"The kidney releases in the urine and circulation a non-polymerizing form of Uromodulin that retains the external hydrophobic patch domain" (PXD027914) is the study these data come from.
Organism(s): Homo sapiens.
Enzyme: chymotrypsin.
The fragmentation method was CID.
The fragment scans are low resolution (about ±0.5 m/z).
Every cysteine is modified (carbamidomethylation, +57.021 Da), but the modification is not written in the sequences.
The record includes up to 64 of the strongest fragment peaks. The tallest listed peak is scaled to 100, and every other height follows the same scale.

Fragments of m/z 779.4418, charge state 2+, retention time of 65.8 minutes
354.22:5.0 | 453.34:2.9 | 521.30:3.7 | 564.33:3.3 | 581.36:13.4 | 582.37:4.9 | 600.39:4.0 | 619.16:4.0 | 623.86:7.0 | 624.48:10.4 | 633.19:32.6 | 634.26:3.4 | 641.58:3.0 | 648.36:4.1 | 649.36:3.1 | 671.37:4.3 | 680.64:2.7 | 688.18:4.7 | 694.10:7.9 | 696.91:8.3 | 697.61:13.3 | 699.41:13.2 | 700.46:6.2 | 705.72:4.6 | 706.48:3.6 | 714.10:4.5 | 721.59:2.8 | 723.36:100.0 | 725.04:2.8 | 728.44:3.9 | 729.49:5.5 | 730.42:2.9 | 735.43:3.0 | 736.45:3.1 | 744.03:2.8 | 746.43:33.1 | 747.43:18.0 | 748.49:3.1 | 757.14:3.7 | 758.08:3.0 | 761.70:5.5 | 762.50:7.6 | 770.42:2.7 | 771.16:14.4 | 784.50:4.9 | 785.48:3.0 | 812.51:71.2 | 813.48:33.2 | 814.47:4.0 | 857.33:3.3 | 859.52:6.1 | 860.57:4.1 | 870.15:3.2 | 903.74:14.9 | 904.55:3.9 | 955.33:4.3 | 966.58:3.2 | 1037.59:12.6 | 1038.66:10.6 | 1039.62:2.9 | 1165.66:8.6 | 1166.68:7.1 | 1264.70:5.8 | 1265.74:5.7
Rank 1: RTEVNVLPGAKVQF - 0.99
Share of listed intensity explained: 52%
Cleavages seen: 9 of 13
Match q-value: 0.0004
Species: Homo sapiens
Fragment ions: y4 at 521.30; y6 at 649.36; y7 at 746.43; y8 at 859.52; b5 at 600.39; b6 at 699.41; b7 at 812.51; b9 at 966.58; b10 at 1037.59; b11 at 1165.66; b12 at 1264.70; b12^2+ at 633.19; b13^2+ at 696.91; y7-H2O at 728.44; y7-NH3 at 729.49; a6 at 671.37; a7 at 784.50; precursor-H2O^2+ at 770.42; b6 13C at 700.46; y7-NH3 13C at 730.42; y7 13C at 747.43; b7 13C at 813.48; y8 13C at 860.57; b10 13C at 1038.66; b11 13C at 1166.68; b12 13C at 1265.74